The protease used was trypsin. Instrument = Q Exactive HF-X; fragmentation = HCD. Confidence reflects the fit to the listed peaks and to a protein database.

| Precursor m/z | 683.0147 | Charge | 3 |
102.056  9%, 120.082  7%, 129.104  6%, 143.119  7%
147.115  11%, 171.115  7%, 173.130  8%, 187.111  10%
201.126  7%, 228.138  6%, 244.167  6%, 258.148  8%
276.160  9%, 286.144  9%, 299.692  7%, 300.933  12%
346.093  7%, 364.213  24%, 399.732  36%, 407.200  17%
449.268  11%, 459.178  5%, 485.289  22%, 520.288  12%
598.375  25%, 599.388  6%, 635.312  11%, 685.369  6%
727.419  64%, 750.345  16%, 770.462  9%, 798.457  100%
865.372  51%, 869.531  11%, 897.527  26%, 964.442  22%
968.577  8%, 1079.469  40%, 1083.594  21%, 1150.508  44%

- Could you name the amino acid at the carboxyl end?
  Lysine, i.e. K.

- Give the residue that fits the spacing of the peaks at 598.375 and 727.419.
  The spacing comes out at 129.044. That corresponds to glutamate (E), residue mass 129.043.

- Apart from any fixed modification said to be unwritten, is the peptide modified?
  No, nothing to report.

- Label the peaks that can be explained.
  147.115 (y1) | 276.160 (y2) | 407.200 (y3) | 520.288 (y4) | 635.312 (y5) | 750.345 (y6) | 865.372 (y7) | 964.442 (y8) | 1079.469 (y9) | 1150.508 (y10) | 485.289 (b4) | 598.375 (b5) | 299.692 (b5++) | 727.419 (b6) | 364.213 (b6++) | 798.457 (b7) | 399.732 (b7++) | 897.527 (b8) | 449.268 (b8++) | 1083.594 (b10) | 129.104 (y1-H2O) | 258.148 (y2-H2O) | 770.462 (a7) | 869.531 (a8) | 143.119 (internal AV-CO) | 171.115 (internal AV) | 286.144 (internal VAD) | 346.093 (internal DDD) | 459.178 (internal DDDL) | 102.056 (immonium E)

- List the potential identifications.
  RNTLIEAVADVDDDLMEK
Match confidence: very strong, 99%

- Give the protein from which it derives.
  Elongation factor G (fusA, A0AB35FZQ1, Leuconostoc gelidum), residues 221 to 238 (not unique: other genes encoding it, 1).